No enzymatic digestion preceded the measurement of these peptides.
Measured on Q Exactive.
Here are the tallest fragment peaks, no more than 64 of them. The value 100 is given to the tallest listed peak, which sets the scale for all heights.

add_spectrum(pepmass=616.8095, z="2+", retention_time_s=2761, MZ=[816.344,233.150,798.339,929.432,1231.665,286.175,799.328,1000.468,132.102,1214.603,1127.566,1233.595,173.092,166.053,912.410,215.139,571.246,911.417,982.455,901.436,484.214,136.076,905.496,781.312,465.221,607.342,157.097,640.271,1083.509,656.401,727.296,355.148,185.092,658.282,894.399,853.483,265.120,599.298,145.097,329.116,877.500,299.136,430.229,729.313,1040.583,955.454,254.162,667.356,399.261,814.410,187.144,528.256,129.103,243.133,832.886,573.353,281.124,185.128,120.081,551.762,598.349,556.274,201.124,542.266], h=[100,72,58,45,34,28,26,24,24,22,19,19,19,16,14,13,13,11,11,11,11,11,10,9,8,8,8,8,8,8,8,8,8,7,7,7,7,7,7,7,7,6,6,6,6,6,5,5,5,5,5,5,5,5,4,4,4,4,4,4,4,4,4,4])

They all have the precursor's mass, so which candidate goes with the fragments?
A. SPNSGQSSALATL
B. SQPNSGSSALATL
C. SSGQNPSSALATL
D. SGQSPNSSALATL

Choice A, SPNSGQSSALATL.

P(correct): 0.98
Peaks accounted for:
132.10 → y1
145.10 → AT-CO internal
157.10 → a2
173.09 → AT internal
185.09 → b2
185.13 → AL internal
215.14 → y2-H2O
233.15 → y2
281.12 → b3-H2O
286.18 → y3-H2O
299.14 → b3
399.26 → y4-H2O
484.21 → PNSGQ internal
571.25 → b6
640.27 → b7-H2O
658.28 → b7
727.30 → b8-H2O
798.34 → b9-H2O
799.33 → b9-NH3
816.34 → b9
901.44 → a10
911.42 → b10-H2O
912.41 → b10-NH3
929.43 → b10
982.46 → b11-H2O
1000.47 → b11
1083.51 → b12-H2O
1127.57 → y12-H2O